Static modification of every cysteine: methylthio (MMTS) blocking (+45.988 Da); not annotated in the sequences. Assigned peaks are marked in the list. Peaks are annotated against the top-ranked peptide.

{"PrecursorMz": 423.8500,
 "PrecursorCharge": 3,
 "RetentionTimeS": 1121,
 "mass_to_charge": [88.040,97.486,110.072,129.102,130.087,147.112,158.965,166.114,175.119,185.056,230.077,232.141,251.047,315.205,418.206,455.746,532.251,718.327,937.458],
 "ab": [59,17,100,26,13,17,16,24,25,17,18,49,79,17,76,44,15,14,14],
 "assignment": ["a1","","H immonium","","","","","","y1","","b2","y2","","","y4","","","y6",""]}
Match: DNAHNYHGEGR
P(correct): 0.99
Mods: none; Monoisotopic mass: 1268.5283 Da; Precursor mass error: -0.1 ppm; Intensity explained: 53%; Bond coverage: 5 of 10; Protein's organism: Saccharomyces cerevisiae; Measured neutral mass: 1268.528 Da; Stretches of unproven order: D1-N2, A3-N5, Y6-H7, G8-E9

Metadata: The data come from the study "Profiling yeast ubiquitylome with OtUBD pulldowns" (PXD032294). Sample origin: Saccharomyces cerevisiae. Sample conditions: material: whole cell lysate, affinity pulldown eluate; medium: YPD; time: mid-exponential phase. Digestion protease: trypsin. MS/MS acquired on Q Exactive.